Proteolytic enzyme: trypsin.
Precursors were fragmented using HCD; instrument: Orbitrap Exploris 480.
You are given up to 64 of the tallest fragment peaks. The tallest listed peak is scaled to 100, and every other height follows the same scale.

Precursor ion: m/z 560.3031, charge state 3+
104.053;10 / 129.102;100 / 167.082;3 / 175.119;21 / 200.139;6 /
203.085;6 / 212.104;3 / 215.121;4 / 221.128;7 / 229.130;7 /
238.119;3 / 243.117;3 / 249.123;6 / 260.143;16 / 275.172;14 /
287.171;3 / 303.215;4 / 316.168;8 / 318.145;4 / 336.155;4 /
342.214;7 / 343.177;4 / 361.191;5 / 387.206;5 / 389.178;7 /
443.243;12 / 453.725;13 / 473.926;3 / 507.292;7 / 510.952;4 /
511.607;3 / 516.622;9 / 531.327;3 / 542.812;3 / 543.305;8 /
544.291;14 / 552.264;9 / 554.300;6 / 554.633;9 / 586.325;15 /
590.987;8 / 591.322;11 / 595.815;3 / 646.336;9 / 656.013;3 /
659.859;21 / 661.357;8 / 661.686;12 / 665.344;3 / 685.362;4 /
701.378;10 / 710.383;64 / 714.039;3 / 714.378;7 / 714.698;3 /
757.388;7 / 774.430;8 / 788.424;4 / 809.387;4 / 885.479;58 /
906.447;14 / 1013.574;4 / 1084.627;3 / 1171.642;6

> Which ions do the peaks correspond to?
y2 at 303.215, y4 at 531.327, y6 at 788.424, y7 at 885.479, y7^2 at 443.243, y8 at 1013.574, y8^2 at 507.292, y9^2 at 542.812, y10 at 1171.642, y10^2 at 586.325, y11^2 at 659.859, y12^2 at 710.383, y12^3 at 473.926, y13^2 at 774.430, y13^3 at 516.622, b2 at 260.143, b3 at 361.191, y1-H2O at 129.102, y12-H2O^2 at 701.378, b2-NH3 at 243.117, b3-H2O at 343.177, precursor-H2O^3 at 554.300, precursor-NH3^3 at 554.633, internal-AK at 200.139, internal-TF-CO at 221.128, internal-TF at 249.123, internal-SAK at 287.171, internal-TFS-H2O at 318.145, internal-TFS at 336.155, immonium M at 104.053

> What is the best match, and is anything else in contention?
1. MKTFSAKPQEVERK (0.99)